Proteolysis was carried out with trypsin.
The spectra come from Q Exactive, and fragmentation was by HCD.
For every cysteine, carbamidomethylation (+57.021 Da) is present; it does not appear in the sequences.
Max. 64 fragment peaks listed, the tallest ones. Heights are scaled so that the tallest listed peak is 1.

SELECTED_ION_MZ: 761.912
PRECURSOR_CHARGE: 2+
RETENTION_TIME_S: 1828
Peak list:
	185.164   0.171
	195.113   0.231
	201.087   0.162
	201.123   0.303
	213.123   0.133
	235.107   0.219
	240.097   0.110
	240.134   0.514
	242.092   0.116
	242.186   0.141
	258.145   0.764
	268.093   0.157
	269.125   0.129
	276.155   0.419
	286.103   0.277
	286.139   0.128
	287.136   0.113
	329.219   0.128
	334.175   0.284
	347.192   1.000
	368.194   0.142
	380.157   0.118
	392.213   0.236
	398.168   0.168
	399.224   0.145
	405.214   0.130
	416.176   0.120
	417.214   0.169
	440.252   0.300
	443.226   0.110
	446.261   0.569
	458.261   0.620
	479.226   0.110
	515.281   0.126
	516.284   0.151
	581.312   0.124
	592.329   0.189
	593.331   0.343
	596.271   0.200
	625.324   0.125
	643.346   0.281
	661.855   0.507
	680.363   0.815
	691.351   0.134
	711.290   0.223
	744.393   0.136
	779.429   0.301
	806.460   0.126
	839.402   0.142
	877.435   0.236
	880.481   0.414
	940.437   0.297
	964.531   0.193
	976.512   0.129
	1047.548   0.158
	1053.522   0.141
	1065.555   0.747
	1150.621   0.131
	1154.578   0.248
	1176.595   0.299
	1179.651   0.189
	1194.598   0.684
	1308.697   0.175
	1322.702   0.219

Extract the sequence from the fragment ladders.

The uncharged mass of the precursor at m/z 761.912 (2+) is 1521.809 Da.

y-ion series, C-terminus onward, starting at 19.018 (water plus a proton):
y2 276.155: +257.137 = a gap consistent with E + K, or R + T
y3 347.192: +71.037 = A
y4 446.261: +99.069 = V
y5 593.331: +147.070 = F
y6 680.363: +87.032 = S
y7 779.429: +99.066 = V
y8 880.481: +101.052 = T
y10 1065.555: +185.074 = a gap consistent with A + N, or G + Q
y11 1194.598: +129.043 = E
y12 1322.702: +128.104 = K
Mass difference, last y ion to MH+: 200.11 = a gap consistent with L/I + S, or T + V

The b series is read from the N-terminus and starts from a proton (1.007):
b2 201.123: +200.116 = a gap consistent with L/I + S, or T + V
b3 329.219: +128.096 = K
b4 458.261: +129.042 = E
b5 515.281: +57.020 = G
b6 643.346: +128.065 = Q
b7 744.393: +101.047 = T

Partial sequence: <200.116>KEGQTVSFVA<257.137>.

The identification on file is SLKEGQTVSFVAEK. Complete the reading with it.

200.116 Da is SL, whose residues add up to 200.116.
257.137 Da is EK, whose residues add up to 257.138.
Peptide mass: 1521.804 Da (calculated).

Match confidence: very strong
Labelled peaks: 201.09 [internal AE], 201.12 [b2], 235.11 [internal SF], 242.19 [internal LK], 258.15 [y2-H2O], 269.13 [internal GQT-H2O], 276.16 [y2], 287.14 [internal GQT], 329.22 [b3], 334.18 [internal VSF], 347.19 [y3], 405.21 [internal SFVA], 416.18 [internal EGQT], 440.25 [b4-H2O], 443.23 [internal KEGQ], 446.26 [y4], 458.26 [b4], 515.28 [b5], 593.33 [y5], 625.32 [b6-H2O], 643.35 [b6], 661.86 [y12^2], 680.36 [y6], 744.39 [b7], 779.43 [y7], 880.48 [y8], 1047.55 [y10-H2O], 1065.56 [y10], 1176.60 [y11-H2O], 1194.60 [y11], 1322.70 [y12]